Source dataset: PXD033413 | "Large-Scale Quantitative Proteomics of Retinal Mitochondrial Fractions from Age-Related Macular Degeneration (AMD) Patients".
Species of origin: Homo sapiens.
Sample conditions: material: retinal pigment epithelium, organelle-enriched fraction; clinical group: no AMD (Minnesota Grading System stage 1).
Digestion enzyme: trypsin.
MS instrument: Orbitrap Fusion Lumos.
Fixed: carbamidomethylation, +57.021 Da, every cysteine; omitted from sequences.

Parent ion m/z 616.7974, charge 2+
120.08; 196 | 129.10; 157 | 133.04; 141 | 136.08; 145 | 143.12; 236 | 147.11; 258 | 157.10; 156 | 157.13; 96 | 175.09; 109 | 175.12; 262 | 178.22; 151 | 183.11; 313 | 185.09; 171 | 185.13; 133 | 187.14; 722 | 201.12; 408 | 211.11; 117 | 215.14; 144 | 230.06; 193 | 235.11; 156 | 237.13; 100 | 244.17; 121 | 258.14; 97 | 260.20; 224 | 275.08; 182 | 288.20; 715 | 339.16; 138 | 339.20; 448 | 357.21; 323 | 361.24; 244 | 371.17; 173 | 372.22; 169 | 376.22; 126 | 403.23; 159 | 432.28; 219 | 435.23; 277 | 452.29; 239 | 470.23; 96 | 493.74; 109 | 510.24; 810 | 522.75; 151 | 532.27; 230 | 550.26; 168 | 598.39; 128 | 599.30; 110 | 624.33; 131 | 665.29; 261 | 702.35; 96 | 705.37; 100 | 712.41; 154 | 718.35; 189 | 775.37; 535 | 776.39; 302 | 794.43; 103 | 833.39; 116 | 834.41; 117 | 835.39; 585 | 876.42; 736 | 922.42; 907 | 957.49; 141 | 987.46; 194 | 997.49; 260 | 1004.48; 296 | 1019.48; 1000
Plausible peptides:
1. EVQTGWEDLR (99%)
Chemical formula: C53H81N15O19
Calculated mass: 1231.5833 Da
Precursor mass error: -2.5 ppm
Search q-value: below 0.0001
From protein: Spectrin beta chain, non-erythrocytic 2 (SPTBN2, O15020)
Location: 1042-1051
Organism: Homo sapiens
Measured neutral mass: 1231.580 Da
Annotated peaks: 876.42 [y7]; 288.20 [y2]; 775.37 [y6]; 201.12 [a2]; 1004.48 [y8]; 175.12 [y1]; 532.27 [y4]; 718.35 [y5]; 403.23 [y3]; 339.16 [b3-H2O]; 211.11 [b2-H2O]; 493.74 [y8-H2O(2+)]
Probably co-isolated: TLPSGLDDYPR, charge 2, m/z 617.31; its peaks: 215.14 [b2]; 435.23 [y3]; 550.26 [y4]; 665.29 [y5]; 835.39 [y7]; 922.42 [y8]; 1019.48 [y9]